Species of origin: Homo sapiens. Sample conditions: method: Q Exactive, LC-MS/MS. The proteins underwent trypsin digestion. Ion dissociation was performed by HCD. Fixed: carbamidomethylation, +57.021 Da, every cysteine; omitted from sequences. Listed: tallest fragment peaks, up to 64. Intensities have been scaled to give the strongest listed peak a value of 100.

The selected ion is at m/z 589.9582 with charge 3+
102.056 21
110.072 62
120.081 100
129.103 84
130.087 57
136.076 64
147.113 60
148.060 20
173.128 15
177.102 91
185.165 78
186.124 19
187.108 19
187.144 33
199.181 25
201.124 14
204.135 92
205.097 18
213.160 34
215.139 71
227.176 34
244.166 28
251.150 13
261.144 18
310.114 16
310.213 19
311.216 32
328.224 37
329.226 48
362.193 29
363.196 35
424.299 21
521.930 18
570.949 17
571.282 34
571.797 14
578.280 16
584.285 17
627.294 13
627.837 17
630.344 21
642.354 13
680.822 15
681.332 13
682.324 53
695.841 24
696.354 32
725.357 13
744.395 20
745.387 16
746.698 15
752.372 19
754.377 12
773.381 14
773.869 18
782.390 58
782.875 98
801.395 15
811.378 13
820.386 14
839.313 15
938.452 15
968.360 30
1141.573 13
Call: GFGDHIHWRTLEDGK (99%)
PTMs: none; Calculated mass: 1766.8489 Da; From protein: Thioredoxin domain-containing protein 12 (TXNDC12, O95881); Location: 33-47; Organism: Homo sapiens; Neutral mass: 1766.853 Da; Residues the ladder does not order: G3-D4, H7-E12
Fragment assignments:
imm(E) 102.056
imm(H) 110.072
imm(F) 120.081
y1-H2O+ 129.103
y1-NH3+ 130.087
y1+ 147.113
a2+ 177.102
y2-H2O+ 186.124
y2-NH3+ 187.108
internal TL-CO 187.144
y2+ 204.135
b2+ 205.097
internal TL 215.139
internal HI 251.150
internal GDH 310.114
y13+++ 521.930
y14+++ 570.949
y9++ 571.282
parent-NH3+++ 584.285
b6+ 627.294
y10++ 627.837
y11++ 696.354
b12++ 725.357
y13-H2O++ 773.381
b13-H2O++ 773.869
y13++ 782.390
b13++ 782.875
y7-NH3+ 801.395
b14++ 811.378
y9+ 1141.573